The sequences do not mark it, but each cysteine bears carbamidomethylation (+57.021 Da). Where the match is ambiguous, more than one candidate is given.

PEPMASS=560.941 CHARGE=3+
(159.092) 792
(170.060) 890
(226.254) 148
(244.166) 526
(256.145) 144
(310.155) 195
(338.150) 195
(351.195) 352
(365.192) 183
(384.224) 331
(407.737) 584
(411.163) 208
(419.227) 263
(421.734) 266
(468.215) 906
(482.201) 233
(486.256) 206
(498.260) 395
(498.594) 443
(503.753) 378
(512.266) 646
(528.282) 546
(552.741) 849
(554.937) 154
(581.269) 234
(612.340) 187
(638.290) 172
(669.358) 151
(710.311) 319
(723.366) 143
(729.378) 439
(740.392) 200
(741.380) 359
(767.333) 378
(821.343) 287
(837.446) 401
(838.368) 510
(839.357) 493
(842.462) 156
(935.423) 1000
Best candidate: DKKEEVIEEVAS[Phospho]PK, 99%
Molecular formula: C69H118N17O29P
Monoisotopic mass: 1679.8019 Da
Bond coverage: 7 of 13
Precursor neutral mass: 1679.801 Da
Order not fixed by the main ion series: D1-V6, P13-K14
Ion assignments:
precursor-H3PO4+++: 528.282
y2: 244.166
y7: 839.357
b6: 729.378
y7-H3PO4: 741.380
y4-H3PO4: 384.224
y6: 710.311
y7-H2O: 821.343
b7++: 421.734
y5: 581.269
y4: 482.201
y3: 411.163
b8++: 486.256
y6-H3PO4: 612.340
b6++: 365.192
b7: 842.462
precursor-H2O+++: 554.937

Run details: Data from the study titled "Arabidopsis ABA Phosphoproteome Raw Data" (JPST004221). The sample comes from Arabidopsis thaliana. Experimental condition: strain: Col-0; genotype: wild type; material: root; treatment: abscisic acid (ABA); dose: 50 µM; time: 0 min; extract: phosphopeptide enrichment (HAMMOC). Peptides were generated by digestion with trypsin. The instrument in this experiment was Q Exactive; ions were fragmented by HCD.